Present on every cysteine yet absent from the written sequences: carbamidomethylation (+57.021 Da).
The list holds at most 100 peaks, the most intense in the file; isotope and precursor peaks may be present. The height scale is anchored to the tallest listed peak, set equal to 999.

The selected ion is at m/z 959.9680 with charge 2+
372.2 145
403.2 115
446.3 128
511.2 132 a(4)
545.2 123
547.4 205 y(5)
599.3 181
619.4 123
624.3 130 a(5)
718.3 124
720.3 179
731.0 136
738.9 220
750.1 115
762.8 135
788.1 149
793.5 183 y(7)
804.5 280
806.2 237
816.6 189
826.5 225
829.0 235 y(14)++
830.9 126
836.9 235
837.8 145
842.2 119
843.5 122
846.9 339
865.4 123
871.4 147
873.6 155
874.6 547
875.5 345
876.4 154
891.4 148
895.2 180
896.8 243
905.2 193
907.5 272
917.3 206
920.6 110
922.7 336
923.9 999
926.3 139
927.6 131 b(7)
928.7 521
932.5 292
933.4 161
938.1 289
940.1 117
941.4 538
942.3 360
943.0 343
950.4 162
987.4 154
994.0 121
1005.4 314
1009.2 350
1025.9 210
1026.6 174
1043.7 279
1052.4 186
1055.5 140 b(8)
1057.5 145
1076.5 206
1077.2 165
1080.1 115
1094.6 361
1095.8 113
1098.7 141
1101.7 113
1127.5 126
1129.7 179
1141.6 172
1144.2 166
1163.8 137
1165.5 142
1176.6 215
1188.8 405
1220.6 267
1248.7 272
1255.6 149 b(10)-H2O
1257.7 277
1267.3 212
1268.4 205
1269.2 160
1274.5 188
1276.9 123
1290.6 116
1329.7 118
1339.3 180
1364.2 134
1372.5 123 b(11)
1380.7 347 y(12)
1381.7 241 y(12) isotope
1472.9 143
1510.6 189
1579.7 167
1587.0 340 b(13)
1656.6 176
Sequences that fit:
#1 FDYILM[Oxidation]QQAFVDVDAK: 0.90
Modifications: oxidation on M6 | Elemental formula: C88H131N19O27S | Theoretical neutral mass: 1917.9183 Da | Error: +1.7 ppm | Share of listed intensity explained: 11% | Cleavages seen: 7 of 15 | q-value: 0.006 | Taxon: Ceratopteris richardii | Neutral mass: 1917.921 Da

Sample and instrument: Species sampled: Ceratopteris richardii. Sample conditions: run type: fraction series; material: frond extract; extract: native extract, size exclusion chromatography. The protease here was trypsin. Mass spectrometer: Orbitrap Fusion. Fragment tolerance: 0.5 m/z.